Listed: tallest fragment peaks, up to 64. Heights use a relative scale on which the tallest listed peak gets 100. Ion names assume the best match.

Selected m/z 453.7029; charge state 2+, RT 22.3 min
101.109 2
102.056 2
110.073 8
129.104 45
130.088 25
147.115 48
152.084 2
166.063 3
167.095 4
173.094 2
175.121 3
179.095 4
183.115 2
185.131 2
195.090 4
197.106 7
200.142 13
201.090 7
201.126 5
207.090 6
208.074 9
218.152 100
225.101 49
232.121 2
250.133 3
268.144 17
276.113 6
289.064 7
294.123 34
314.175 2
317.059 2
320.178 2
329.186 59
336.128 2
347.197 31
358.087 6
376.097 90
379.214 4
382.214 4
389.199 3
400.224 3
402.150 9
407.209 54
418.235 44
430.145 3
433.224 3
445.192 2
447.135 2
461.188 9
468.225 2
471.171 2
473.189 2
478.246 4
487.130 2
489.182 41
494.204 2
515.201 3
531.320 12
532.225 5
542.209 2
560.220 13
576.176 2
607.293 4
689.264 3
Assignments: 218.152 (y2), 376.097 (b3), 329.186 (y3-H2O), 225.101 (b2), 147.115 (y1), 129.104 (y1-H2O), 418.235 (y4), 489.182 (b4), 347.197 (y3), 130.088 (y1-NH3), 560.220 (b5), 200.142 (y2-H2O), 531.320 (y5), 461.188 (a4), 402.150 (internal-HC[Trioxidation]I), 110.073 (immonium H), 289.064 (internal-HC[Trioxidation]), 197.106 (a2), 201.090 (internal-AE), 207.090 (b2-H2O), 358.087 (b3-H2O), 532.225 (a5), 201.126 (y2-NH3), 400.224 (y4-H2O), 689.264 (b6), 542.209 (b5-H2O), 473.189 (internal-HC[Trioxidation]IA), 173.094 (internal-AE-CO), 336.128 (b6-H2O++), 471.171 (b4-H2O), 102.056 (immonium E), 101.109 (immonium K), 314.175 (internal-IAE), 185.131 (internal-IA), 445.192 (precursor-NH3++)
Proposed sequence: SHC[Trioxidation]IAEAK
Assignment confidence: strong
Other candidates: -
Elemental formula: C35H59N11O15S; Monoisotopic mass: 905.3913 Da; Error: -0.0 ppm; Bond coverage: 6 of 7; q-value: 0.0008

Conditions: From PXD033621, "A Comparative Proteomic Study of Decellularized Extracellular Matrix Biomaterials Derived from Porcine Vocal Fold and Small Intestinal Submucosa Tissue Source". Sample source (organism): Sus scrofa. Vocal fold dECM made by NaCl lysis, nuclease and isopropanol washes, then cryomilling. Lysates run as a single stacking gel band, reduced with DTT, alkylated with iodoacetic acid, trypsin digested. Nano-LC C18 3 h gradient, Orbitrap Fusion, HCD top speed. Conditions of this sample: material: small intestinal submucosa; treatment: decellularized (commercial). The digesting enzyme was trypsin. Instrument of acquisition: Orbitrap Fusion.